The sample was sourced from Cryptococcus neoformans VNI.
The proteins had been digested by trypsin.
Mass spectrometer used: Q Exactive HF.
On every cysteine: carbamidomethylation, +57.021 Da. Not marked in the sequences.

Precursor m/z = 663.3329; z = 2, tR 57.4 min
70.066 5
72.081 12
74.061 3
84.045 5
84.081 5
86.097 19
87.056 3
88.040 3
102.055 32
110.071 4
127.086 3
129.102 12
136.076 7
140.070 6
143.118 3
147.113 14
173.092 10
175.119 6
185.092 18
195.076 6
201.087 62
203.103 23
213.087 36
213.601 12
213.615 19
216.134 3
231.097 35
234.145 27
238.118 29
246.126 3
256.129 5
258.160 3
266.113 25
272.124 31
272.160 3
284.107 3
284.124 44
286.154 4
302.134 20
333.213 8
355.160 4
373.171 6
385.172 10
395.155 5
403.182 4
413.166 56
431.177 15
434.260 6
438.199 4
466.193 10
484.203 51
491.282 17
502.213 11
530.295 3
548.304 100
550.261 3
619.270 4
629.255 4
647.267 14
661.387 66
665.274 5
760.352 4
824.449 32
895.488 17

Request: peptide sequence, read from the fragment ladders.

Taking the precursor at m/z 663.3329 with its charge of 2+, we get a neutral mass of 1324.651 Da.

y series from the C-terminal end, starting value H2O + H+ (19.018):
y1 147.113: +128.095 = K
y2 234.145: +87.032 = S
y3 333.213: +99.068 = V
y4 434.260: +101.047 = T
y5 491.282: +57.022 = G
y6 548.304: +57.022 = G
y7 661.387: +113.083 = L/I
y8 824.449: +163.062 = Y
y9 895.488: +71.039 = A
Subtracting the last y ion from MH+: 430.17 = a stretch that the mass alone does not identify

Beginning at a proton (1.007), read the b ions from the N-terminus:
b2 231.097: +230.090 = a gap, perhaps E + T, or M + V
b3 302.134: +71.037 = A
b4 431.177: +129.043 = E
b5 502.213: +71.036 = A
b6 665.274: +163.061 = Y

Reading, N- to C-terminus: <230.090>AEAYLGGTVSK (unresolved stretches are given as masses). Leu and Ile weigh the same, so both are written L.

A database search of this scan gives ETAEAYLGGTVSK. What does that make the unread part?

- ET: calculated 230.090, observed 230.090
Peptide mass: 1324.651 Da (calculated).

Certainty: firm
Peak identities: y1 at 147.113, y2 at 234.145, y3 at 333.213, y4 at 434.260, y5 at 491.282, y6 at 548.304, y7 at 661.387, y8 at 824.449, y9 at 895.488, b2 at 231.097, b3 at 302.134, b4 at 431.177, b5 at 502.213, b6 at 665.274, y1-H2O at 129.102, y2-H2O at 216.134, y6-H2O at 530.295, b2-H2O at 213.087, b3-H2O at 284.124, b4-H2O at 413.166, b5-H2O at 484.203, b6-H2O at 647.267, b7-H2O at 760.352, a1 at 102.055, a2 at 203.103, a4 at 403.182, int(TA) at 173.092, int(AE) at 201.087, int(AEA) at 272.124, int(TAEA) at 373.171, immonium V at 72.081, immonium T at 74.061, immonium E-H2O at 84.045, immonium K-NH3 at 84.081, immonium L/I at 86.097, immonium Y at 136.076